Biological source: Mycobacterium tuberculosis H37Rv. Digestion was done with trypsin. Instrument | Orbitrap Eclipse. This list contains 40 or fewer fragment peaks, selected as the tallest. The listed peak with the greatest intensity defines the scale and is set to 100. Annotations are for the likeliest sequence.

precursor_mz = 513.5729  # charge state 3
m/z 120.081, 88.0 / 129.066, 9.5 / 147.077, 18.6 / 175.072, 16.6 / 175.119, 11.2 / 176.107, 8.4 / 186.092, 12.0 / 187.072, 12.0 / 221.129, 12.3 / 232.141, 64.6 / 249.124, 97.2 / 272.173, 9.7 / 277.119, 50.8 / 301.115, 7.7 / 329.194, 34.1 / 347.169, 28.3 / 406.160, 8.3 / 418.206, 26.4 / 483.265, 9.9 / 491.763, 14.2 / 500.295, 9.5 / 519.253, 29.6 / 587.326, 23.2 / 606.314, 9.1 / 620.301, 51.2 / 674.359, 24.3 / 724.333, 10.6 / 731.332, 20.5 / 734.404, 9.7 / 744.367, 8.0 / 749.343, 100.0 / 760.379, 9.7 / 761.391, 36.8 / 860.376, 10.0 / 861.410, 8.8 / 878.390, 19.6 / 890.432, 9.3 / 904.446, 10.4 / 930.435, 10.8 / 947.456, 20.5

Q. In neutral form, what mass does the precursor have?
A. Using (m/z − 1.00728) × 3, the mass is 1537.697 Da.

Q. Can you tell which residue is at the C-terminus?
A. Residue: arginine (R).

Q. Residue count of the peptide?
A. Its length is 16 residues.

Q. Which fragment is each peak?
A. 147.077 -> a2, 175.072 -> b2, 175.119 -> y1, 272.173 -> y2, 329.194 -> y3, 406.160 -> b5, 483.265 -> y4-NH3, 500.295 -> y4, 587.326 -> y5, 674.359 -> y6, 744.367 -> y7-NH3, 761.391 -> y7, 890.432 -> y8, 930.435 -> y9-NH3, 947.456 -> y9

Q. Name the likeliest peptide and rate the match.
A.
1) SSSSGSVGESSSK(carb)GPR | very likely

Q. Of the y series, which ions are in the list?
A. y1, y2, y3, y4, y5, y6, y7, y8 and y9.

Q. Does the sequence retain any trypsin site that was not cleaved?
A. No, none.

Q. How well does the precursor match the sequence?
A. m/z calculated: 513.5729. Resulting error: 0.0 ppm.

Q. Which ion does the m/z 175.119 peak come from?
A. m/z 175.119: y1, the last residue (R), charge 1+.